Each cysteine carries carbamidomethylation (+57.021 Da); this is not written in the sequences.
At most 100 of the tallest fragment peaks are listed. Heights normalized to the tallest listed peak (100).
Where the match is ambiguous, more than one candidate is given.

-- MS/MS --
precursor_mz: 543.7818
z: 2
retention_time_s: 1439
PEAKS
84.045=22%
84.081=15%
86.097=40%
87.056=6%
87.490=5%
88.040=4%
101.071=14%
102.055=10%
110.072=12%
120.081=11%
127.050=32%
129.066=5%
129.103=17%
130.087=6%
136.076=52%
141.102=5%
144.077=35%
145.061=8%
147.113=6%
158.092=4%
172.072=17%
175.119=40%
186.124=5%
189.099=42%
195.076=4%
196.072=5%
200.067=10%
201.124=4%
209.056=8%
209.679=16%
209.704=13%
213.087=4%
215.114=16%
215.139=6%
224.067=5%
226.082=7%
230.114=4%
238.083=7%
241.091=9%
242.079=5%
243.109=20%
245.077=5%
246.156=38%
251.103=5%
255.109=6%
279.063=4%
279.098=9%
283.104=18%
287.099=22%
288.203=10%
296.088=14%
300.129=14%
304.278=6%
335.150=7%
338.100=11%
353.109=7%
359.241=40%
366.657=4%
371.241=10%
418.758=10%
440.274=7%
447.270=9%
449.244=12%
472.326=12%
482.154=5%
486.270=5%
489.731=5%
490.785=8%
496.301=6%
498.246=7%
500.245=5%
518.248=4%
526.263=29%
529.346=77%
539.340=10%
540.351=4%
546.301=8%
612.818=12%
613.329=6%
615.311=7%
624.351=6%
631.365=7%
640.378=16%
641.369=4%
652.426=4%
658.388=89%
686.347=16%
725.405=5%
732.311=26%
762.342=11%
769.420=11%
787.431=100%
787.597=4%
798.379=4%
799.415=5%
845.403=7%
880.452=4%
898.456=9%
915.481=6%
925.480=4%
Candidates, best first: no reliable match

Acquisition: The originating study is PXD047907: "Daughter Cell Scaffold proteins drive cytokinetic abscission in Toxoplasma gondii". organism=Toxoplasma gondii GT1. Experimental condition: material: tachyzoites. Protease used: trypsin. The mass spectrometer was Q Exactive.